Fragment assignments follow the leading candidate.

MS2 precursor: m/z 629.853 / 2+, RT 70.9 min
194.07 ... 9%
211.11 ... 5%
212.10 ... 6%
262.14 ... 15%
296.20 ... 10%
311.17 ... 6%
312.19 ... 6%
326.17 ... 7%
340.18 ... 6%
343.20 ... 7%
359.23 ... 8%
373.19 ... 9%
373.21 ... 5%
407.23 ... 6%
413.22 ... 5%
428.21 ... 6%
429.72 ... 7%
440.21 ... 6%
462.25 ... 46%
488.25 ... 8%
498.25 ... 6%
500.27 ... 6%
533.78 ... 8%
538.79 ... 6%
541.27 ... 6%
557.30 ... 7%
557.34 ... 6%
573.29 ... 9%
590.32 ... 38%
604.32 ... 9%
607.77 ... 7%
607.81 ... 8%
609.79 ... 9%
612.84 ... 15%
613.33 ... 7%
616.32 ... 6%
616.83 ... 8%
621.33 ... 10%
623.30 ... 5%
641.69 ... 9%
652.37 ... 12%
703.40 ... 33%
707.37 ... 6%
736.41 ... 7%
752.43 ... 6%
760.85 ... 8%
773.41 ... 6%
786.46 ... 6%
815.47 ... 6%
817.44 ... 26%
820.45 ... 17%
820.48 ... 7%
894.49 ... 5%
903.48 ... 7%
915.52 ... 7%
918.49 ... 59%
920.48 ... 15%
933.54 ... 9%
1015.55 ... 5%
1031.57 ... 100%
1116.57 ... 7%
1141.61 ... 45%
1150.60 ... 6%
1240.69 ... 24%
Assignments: 262.14: y2 +DK, 462.25: y4 +SI, 590.32: y5 +Q, 703.40: y6 +L, 817.44: y7 +N, 918.49: y8 +T, 1031.57: y9 +I, 573.29: y5-17, 343.20: y6-18^2, 1141.61: y10-18, 211.11: b2-17, 652.37: b6-17, 621.33: p-17^2
Hits:
- VQITNLQSIDK (0.99)
Monoisotopic mass: 1257.6929 Da
Matched intensity: 51%
Bonds covered: 7 of 10
Precursor neutral mass: 1257.691 Da
Cleavage: one end was not made by the enzyme
Residues whose order the peaks leave open: V1-Q2, S8-I9, D10-K11

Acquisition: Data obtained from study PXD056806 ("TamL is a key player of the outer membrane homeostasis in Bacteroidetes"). Species of origin: Flavobacterium johnsoniae. Sample details: medium: CYE medium. Proteolytic enzyme: trypsin. Run on timsTOF Pro.